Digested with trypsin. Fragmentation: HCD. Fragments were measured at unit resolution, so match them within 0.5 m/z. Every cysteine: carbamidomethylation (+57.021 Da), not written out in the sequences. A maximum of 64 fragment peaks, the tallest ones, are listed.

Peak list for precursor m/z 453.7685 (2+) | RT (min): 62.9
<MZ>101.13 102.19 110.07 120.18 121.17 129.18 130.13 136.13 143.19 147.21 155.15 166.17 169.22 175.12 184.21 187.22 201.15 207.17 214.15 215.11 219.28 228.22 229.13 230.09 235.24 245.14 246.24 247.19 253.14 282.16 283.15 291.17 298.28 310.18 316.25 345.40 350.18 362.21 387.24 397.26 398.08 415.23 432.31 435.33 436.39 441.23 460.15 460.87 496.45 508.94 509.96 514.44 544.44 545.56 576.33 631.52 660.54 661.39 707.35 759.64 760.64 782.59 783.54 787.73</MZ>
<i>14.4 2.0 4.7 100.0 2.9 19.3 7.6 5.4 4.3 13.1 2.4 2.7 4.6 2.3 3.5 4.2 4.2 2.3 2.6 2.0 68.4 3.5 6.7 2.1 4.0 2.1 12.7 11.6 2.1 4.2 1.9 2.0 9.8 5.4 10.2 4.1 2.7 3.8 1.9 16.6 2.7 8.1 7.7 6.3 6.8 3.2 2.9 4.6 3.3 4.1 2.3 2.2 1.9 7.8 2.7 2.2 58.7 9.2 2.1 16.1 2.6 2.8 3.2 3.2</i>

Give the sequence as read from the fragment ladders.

The precursor has m/z 453.7685 and charge 2+, which gives a neutral mass of 905.522 Da.

The y ladder begins at 19.018 (water plus a proton) and is read from the C-terminus:
y1 147.21: +128.19 = K/Q
y2 246.24: +99.03 = V
y3 345.40: +99.16 = V
y4 432.31: +86.91 = S
y6 660.54: +228.23 = a gap that fits D + L/I, or E + V, or M + P, or N + N (order open)
y7 759.64: +99.10 = V
Gap between the last y ion and the whole peptide (MH+): 146.89 = F

b ions in order from the N-terminus, measured from a proton (1.007):
b2 247.19: +246.18 = a gap that fits D + M, or F + V, or M(+15.99) + V (order open)
b3 362.21: +115.02 = D

The complement of y 432.31 lies 113.02 from b 362.21: L/I

Result: FVDLSVVK, 905.522 Da (calculated). The mass differences alone cannot distinguish L from I or K from Q.

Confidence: 99%
Marked peaks: 147.21: y1, 246.24: y2, 345.40: y3, 432.31: y4, 660.54: y6, 759.64: y7, 247.19: b2, 362.21: b3, 129.18: y1-H2O, 228.22: y2-H2O, 415.23: y4-NH3, 544.44: b5-H2O, 219.28: a2